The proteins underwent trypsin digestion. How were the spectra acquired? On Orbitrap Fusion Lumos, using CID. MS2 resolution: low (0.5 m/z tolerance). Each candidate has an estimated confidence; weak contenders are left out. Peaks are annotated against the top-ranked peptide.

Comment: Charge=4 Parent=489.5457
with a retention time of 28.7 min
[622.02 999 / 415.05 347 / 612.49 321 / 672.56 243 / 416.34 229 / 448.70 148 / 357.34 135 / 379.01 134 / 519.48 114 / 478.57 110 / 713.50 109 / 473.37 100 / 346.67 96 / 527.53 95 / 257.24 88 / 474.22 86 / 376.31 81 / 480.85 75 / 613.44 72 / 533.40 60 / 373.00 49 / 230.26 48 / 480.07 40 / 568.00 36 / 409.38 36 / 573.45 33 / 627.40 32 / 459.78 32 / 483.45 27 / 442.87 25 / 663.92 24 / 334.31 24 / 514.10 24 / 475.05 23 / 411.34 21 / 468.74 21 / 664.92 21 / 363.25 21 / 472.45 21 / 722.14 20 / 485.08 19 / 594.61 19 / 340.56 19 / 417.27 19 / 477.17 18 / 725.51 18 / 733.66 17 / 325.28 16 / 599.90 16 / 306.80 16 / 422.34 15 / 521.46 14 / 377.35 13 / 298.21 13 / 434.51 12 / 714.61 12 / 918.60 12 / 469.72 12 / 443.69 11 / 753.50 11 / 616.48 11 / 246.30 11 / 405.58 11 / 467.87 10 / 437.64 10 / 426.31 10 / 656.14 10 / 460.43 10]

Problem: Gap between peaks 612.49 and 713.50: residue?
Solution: The gap amounts to 101.01; the matching residue is threonine (T) at residue mass 101.05.

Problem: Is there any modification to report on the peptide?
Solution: Yes, namely a TMT 6/10/11-plex tag on the N-terminus and a TMT 6/10/11-plex tag on K14.

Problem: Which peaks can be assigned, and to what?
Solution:
257.24,b3++
357.34,b5++
376.31,y1
377.35,y1 isotope
411.34,y5++
415.05,y9+++
416.34,b2
417.27,b2 isotope
448.70,y10+++
459.78,y6++
472.45,y2-H2O
473.37,y2-NH3
519.48,b8++
527.53,b13+++
568.00,b9++
573.45,y8++
612.49,b4
613.44,b4 isotope
622.02,y9++
627.40,y3
672.56,y10++
713.50,b5
714.61,b5 isotope
722.14,y11++

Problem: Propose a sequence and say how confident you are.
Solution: (+229.16)-SVPVTPARPPPHNK(+229.16)
Estimated confidence: 0.99
Competing matches: none found

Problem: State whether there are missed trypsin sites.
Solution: No.

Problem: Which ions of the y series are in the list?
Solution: y1, y3, y5, y6, y8, y9, y10 and y11.

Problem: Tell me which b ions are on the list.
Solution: b2, b3, b4, b5, b8, b9 and b13.

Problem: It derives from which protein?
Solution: Cell division cycle-associated protein 3 (CDCA3, Q99618), residues 6 to 19.